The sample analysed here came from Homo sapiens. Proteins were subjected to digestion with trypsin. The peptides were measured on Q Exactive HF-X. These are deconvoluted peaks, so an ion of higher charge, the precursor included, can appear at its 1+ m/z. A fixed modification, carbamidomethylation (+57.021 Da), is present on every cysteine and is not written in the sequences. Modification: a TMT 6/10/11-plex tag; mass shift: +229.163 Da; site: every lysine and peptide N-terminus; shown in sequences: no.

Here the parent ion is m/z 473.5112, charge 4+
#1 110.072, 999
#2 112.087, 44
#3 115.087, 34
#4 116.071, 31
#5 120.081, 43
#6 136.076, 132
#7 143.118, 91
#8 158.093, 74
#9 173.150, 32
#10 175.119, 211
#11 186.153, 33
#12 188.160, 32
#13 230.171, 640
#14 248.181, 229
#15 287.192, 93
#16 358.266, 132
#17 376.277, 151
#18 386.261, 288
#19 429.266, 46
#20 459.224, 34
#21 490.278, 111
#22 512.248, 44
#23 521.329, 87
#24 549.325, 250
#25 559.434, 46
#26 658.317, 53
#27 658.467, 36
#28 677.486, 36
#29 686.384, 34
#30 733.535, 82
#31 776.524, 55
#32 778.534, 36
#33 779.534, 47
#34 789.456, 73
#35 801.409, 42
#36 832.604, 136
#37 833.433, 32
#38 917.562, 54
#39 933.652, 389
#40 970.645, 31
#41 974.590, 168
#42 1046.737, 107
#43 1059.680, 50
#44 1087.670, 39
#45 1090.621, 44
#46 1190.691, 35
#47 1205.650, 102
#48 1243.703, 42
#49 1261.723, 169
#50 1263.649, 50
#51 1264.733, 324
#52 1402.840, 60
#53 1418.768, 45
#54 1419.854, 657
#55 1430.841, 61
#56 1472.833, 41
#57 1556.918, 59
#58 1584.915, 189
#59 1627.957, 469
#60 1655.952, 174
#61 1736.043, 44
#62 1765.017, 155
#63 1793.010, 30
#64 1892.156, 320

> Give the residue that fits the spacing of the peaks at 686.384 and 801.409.
The match is aspartate (D): gap 115.025, residue mass 115.027.

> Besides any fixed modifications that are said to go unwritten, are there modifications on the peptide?
No modification to report.

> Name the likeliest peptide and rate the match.
GVYHDDKQPAFR
Posterior probability: 99%

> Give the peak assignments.
110.072 is imm(H), 112.087 is imm(R-NH3), 120.081 is imm(F), 136.076 is imm(Y), 158.093 is y1-NH3, 175.119 is y1, 230.171 is whole tag, 287.192 is b1, 358.266 is a2, 386.261 is b2, 490.278 is y4, 521.329 is a3, 549.325 is b3, 686.384 is b4, 801.409 is b5, 1090.621 is y7, 1205.650 is y8

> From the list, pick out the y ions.
y1, y4, y7 and y8.

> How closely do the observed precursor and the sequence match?
The error is +0.2 ppm relative to the theoretical m/z of 473.5111.

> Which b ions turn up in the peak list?
b1, b2, b3, b4 and b5.

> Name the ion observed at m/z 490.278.
The ion y4 accounts for m/z 490.278: the last 4 residues (PAFR), charge 1+.